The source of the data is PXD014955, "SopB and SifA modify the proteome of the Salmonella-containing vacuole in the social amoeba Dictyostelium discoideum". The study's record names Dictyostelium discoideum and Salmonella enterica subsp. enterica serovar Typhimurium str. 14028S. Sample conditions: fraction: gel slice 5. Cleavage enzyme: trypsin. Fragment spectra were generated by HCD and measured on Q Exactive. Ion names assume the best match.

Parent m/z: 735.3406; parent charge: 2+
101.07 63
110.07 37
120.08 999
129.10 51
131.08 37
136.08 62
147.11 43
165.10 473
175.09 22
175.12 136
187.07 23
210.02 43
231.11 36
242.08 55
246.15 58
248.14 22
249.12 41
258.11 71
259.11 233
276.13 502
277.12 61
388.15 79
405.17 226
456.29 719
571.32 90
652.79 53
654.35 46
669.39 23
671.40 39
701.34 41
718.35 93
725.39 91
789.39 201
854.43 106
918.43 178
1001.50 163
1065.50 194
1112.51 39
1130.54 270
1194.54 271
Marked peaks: 175.12 = y1 +R, 246.15 = y2 +A, 456.29 = y4 +PI, 571.32 = y5 +D, 718.35 = y6 +M(+15.99), 789.39 = y7 +A, 918.43 = y8 +E, 1065.50 = y9 +F, 1194.54 = y10 +E, 276.13 = b2 +FQ, 405.17 = b3 +E, 725.39 = y7-CH4SO, 854.43 = y8-CH4SO, 1001.50 = y9-CH4SO, 1130.54 = y10-CH4SO, 652.79 = y11-H2O 2+, 259.11 = b2-NH3, 388.15 = b3-NH3, 248.14 = a2, 249.12 = int. EF-CO, 258.11 = int. QE, 277.12 = int. EF, 101.07 = imm Q, 120.08 = imm F
Match: FQEFEAM(+15.99)DPIAR [confident]
Modified residues: oxidation on M7; Molecular formula: C65H96N16O21S; Theoretical neutral mass: 1468.6657 Da; Bond coverage: 9 of 11; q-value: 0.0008; Source protein: Cortexillin-1 (ctxA, Q54HG2); Residues: 173-184; Species: Dictyostelium discoideum; Measured neutral mass: 1468.667 Da; Order not shown by the fragments: F1-Q2, P9-I10